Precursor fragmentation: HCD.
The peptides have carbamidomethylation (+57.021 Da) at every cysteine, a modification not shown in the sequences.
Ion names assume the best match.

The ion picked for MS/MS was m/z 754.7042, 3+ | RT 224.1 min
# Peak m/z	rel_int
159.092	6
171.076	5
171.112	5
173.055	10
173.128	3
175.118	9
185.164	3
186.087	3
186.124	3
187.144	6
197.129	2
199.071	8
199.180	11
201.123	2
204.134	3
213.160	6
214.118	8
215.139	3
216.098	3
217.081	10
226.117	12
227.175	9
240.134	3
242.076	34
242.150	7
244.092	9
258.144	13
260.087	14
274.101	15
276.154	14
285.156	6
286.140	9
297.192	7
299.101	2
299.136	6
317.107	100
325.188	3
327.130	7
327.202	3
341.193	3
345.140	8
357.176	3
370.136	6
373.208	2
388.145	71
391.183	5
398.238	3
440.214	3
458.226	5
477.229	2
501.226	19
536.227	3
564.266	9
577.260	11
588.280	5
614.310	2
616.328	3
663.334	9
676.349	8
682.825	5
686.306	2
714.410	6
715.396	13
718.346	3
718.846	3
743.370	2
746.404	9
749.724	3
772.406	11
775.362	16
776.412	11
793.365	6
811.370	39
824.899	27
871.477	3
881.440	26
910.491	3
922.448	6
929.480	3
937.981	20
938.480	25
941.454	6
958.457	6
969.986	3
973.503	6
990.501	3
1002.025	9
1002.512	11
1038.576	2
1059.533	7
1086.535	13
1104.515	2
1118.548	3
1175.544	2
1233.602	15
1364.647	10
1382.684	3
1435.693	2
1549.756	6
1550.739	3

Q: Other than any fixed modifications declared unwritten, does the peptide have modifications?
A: Yes. To report: carbamylation on the N-terminus.

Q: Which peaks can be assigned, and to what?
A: 276.154 [y2] | 391.183 [y3] | 577.260 [y4] | 811.370 [y6] | 1086.535 [y8] | 1233.602 [y9] | 1364.647 [y10] | 682.825 [y10++] | 1435.693 [y11] | 718.346 [y11++] | 775.362 [y12++] | 824.899 [y13++] | 881.440 [y14++] | 937.981 [y15++] | 973.503 [y16++] | 1002.025 [y17++] | 1059.533 [y18++] | 260.087 [b2] | 317.107 [b3] | 388.145 [b4] | 501.226 [b5] | 614.310 [b6] | 258.144 [y2-H2O] | 793.365 [y6-H2O] | 922.448 [y7-NH3] | 929.480 [y15-NH3++] | 242.076 [b2-H2O] | 299.101 [b3-H2O] | 370.136 [b4-H2O] | 173.055 [int. DG] | 185.164 [int. LV-CO] | 186.087 [int. NA] | 186.124 [int. VN-CO] | 199.180 [int. LL-CO] | 213.160 [int. LV] | 214.118 [int. VN] | 227.175 [int. LL] | 242.150 [int. GAL] | 244.092 [int. DGA] | 285.156 [int. VNA] | 327.202 [int. LVN] | 357.176 [int. DGAL] | 398.238 [int. LVNA] | 536.227 [int. PHWD] | 159.092 [imm. W] | 718.846 [y11++ 13C] | 938.480 [y15++ 13C]

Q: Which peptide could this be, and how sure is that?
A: [Carbamyl]-TDGALLVNAMFFKPHWDEK
Chance of being right: 0.99

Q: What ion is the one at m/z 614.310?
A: m/z: 614.310 | Ion: b6 | Description: the first 6 residues (TDGALL), charge 1+